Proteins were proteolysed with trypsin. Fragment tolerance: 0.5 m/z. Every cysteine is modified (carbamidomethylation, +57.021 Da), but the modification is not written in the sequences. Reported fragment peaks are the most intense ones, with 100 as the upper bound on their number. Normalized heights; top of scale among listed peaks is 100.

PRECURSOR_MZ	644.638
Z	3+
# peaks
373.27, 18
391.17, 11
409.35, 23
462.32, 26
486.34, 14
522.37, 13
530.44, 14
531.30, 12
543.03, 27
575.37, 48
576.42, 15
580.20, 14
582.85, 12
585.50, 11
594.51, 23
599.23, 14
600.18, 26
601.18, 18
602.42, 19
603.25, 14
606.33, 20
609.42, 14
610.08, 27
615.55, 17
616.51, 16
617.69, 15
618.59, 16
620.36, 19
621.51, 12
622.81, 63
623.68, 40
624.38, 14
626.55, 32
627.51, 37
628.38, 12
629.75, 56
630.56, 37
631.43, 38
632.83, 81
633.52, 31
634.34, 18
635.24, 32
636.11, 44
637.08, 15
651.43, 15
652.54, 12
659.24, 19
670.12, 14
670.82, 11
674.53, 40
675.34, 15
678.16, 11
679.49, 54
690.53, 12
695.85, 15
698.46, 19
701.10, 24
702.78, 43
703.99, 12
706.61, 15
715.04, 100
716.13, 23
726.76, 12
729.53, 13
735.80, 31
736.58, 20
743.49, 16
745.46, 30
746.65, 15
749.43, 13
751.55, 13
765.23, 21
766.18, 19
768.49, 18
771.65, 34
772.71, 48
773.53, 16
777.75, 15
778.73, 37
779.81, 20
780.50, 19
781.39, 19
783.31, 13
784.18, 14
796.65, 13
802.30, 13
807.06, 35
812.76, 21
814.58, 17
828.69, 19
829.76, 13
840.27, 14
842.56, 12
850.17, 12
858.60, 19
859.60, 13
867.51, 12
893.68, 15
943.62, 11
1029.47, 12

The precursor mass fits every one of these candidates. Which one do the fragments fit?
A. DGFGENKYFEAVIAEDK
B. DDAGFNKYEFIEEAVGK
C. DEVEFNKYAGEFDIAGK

A

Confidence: 98%
Interpreted peaks: y3 +EDK 391.17, y4 +A 462.32, y5 +I 575.37, y6 +V 674.53, y7 +A 745.46, y13²⁺ 778.73, y14²⁺ +G 807.06, b6 620.36, b10²⁺ 594.51, b11²⁺ +A 629.75, b12²⁺ +V 679.49, b13²⁺ +I 735.80, b14²⁺ +A 771.65, b16²⁺ +ED 893.68, y5 isotope 576.42, y6 isotope 675.34, y7 isotope 746.65